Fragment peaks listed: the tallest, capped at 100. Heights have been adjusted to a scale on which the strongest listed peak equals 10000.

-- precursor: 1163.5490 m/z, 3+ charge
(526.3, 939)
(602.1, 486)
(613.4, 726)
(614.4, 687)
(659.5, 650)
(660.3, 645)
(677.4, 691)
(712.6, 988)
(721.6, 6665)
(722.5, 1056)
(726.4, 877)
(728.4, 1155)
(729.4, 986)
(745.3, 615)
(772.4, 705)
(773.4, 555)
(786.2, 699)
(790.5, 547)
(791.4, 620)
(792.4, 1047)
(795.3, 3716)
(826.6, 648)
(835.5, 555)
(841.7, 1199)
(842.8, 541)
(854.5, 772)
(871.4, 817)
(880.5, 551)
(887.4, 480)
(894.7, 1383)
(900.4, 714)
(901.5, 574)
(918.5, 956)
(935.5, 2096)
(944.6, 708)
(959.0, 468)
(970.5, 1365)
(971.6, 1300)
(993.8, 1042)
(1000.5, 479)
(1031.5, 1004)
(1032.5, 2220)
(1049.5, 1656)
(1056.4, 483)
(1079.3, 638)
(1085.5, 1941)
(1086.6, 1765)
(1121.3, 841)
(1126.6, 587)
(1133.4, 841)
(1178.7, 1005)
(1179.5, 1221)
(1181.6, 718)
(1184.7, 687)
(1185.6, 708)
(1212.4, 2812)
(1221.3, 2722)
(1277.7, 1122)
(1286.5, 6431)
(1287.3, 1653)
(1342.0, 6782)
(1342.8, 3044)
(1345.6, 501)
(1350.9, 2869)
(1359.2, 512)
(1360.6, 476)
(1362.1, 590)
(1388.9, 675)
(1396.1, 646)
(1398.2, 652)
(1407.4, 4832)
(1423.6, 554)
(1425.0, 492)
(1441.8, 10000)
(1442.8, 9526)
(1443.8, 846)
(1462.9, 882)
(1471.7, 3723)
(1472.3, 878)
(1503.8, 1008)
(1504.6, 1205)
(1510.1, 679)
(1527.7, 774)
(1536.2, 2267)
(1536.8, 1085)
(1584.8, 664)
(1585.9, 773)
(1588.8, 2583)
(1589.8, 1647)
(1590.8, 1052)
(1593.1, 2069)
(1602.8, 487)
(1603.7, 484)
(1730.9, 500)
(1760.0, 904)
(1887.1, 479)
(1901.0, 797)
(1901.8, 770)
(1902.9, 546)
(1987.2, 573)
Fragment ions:
- 526.3: y4
- 659.5: b6-18
- 677.4: b6
- 721.6: y12^2
- 728.4: y6
- 772.4: b7-18
- 790.5: b7
- 795.3: y13^2
- 841.7: y7
- 842.8: y7 iso1
- 894.7: b16^2
- 918.5: b8
- 970.5: y8
- 993.8: y17^2
- 1031.5: b9-18
- 1032.5: b9-17
- 1049.5: b9
- 1085.5: y9
- 1178.7: b10
- 1184.7: y10
- 1286.5: y22^2
- 1423.6: y12-18
- 1425.0: b25^2
- 1441.8: y12
- 1442.8: y12 iso1
- 1471.7: y25^2
- 1503.8: b13
- 1536.2: y26^2
- 1584.8: b14-18
- 1588.8: y13
- 1589.8: y13 iso1
- 1602.8: b14
- 1603.7: b14 iso1
- 1730.9: b15
- 1887.1: y16
- 1901.0: b17
- 1901.8: b17 iso1
Peptide candidates:
1) TGM[Oxidation]LEELQMEPEVVQGLFPC[Carbamidomethyl]VDELSDIHTR (99%)
Molecular formula: C149H238N38O52S3; Precursor mass error: -1.7 ppm; Precursor neutral mass: 3487.625 Da; Residues whose order the peaks leave open: T1-L4, P11-V13, P19-C20, I27-R30

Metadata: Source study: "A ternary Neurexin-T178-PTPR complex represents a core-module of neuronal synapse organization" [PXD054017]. Organisms in this study: Mus musculus and Rattus norvegicus. Experimental condition: material: brain membrane fraction; genotype: NRX3 knockout; treatment: affinity purification with anti-NRX3; method: Orbitrap Elite, CID top10. The sample was digested using trypsin. MS/MS fragmentation: CID. Low-resolution MS/MS; allow 0.5 m/z on fragment masses.